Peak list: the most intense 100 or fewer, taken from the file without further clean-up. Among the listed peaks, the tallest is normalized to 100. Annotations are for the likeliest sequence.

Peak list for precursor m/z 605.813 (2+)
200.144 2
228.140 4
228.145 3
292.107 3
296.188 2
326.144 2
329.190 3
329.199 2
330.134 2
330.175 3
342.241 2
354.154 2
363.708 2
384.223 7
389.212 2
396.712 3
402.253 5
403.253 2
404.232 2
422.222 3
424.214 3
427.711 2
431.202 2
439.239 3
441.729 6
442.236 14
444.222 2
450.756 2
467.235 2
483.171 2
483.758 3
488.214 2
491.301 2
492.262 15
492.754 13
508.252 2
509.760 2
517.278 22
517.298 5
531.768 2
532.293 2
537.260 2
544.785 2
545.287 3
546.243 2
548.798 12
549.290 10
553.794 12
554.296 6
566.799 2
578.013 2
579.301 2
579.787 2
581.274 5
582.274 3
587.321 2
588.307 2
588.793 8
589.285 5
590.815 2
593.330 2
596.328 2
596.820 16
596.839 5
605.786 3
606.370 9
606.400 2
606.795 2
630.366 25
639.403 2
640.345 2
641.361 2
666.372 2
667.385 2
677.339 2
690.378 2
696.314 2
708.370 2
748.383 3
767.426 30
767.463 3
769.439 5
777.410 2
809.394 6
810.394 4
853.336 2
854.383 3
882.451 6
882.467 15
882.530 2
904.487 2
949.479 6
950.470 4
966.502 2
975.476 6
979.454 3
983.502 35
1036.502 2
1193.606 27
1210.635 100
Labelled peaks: 402.253 is y3 +NIR; 517.278 is y4 +D; 630.366 is y5 +I; 767.426 is y6 +H; 384.223 is y6++; 882.451 is y7 +D; 441.729 is y7++; 983.502 is y8 +T; 492.262 is y8++; 548.798 is y9++ +L; 228.140 is b2 +NL; 329.190 is b3 +T; 444.222 is b4 +D; 581.274 is b5 +H; 809.394 is b7 +ID; 677.339 is b6-NH3; 509.760 is b9-H2O++; 200.144 is a2; 596.820 is precursor-H2O++; 1210.635 is precursor; 403.253 is y3 iso1; 582.274 is b5 iso1; 810.394 is b7 iso1
Assignment: NLTDHIDNIR
Chance of being right: 99%
Next best: none
Molecular formula: C50H83N17O18
Calculated monoisotopic mass: 1209.6102 Da
Share of listed intensity explained: 53%
Bonds covered: 7 of 9
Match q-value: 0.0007
Precursor neutral mass: 1209.611 Da

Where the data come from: Taxonomy: Arabidopsis thaliana. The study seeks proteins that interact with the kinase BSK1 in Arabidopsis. Experimental condition: material: seedlings; time: 10 days; extract: anti-GFP immunoprecipitation. The proteins had been digested by trypsin. Instrument: timsTOF Pro; fragmentation: CID.